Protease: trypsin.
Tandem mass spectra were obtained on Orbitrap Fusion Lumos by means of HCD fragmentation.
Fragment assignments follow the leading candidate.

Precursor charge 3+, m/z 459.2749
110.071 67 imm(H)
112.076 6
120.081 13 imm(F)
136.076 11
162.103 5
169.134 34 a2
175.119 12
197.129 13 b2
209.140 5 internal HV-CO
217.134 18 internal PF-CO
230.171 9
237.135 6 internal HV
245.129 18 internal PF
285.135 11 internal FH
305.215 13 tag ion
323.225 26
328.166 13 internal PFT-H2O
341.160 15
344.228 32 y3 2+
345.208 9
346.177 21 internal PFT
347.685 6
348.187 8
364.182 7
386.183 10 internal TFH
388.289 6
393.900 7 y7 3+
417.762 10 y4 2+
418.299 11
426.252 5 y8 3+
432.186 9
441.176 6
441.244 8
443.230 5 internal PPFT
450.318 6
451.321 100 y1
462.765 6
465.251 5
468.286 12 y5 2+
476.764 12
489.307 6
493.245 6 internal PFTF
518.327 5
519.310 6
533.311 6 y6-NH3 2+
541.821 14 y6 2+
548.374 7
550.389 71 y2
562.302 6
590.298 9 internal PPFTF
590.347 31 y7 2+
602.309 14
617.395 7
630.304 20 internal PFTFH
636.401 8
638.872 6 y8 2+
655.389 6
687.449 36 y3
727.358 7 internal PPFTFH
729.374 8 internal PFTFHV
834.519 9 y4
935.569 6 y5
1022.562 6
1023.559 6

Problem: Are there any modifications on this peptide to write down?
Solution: Yes. Modification entry: a TMTpro tag on K9.

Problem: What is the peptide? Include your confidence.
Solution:
1. VPPFTFHVK(+304.21), 0.99